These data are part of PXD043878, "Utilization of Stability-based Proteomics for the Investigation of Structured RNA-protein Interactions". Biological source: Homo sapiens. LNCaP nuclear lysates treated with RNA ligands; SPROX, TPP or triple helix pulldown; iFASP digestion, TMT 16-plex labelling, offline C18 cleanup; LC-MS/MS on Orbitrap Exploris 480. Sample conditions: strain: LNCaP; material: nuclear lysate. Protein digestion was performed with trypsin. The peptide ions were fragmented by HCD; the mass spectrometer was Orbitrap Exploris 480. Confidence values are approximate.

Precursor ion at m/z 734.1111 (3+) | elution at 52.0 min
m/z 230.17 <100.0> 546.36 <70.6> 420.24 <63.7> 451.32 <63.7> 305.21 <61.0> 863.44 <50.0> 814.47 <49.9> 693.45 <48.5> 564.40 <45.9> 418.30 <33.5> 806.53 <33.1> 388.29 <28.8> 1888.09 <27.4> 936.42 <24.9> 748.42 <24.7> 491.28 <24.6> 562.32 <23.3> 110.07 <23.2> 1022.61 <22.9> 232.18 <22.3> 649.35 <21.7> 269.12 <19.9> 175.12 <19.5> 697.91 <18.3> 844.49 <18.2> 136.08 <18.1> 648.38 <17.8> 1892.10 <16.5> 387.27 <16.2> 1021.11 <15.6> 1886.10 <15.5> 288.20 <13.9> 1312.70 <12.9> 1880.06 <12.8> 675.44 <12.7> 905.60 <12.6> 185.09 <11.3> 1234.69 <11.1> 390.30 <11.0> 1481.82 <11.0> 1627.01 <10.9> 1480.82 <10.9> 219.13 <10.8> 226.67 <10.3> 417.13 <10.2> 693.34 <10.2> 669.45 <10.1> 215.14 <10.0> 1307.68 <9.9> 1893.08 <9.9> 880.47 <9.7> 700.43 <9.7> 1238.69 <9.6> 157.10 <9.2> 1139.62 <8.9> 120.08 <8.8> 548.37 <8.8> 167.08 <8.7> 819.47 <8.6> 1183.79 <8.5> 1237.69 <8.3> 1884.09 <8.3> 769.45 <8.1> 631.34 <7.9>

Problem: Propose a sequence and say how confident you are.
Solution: (+304.21)-DAASVDK(+304.21)VLELK(+304.21) - 0.99

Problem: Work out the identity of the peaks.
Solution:
ion	m/z
tag ion	305.21
b1	420.24
y1	451.32
b2	491.28
b3	562.32
y2	564.40
b4-H2O	631.34
b7++	648.38
b4	649.35
y6++	669.45
y3-H2O	675.44
y3	693.45
b8++	697.91
b5	748.42
y4	806.53
b6	863.44
y5	905.60

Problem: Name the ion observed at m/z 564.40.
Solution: At m/z 564.40: y2, corresponding to the last 2 residues (LK), charge 1+.

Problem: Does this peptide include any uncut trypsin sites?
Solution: Missed sites: 1, after K7.

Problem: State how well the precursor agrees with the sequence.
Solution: Calc. m/z 734.1171, error -8.2 ppm.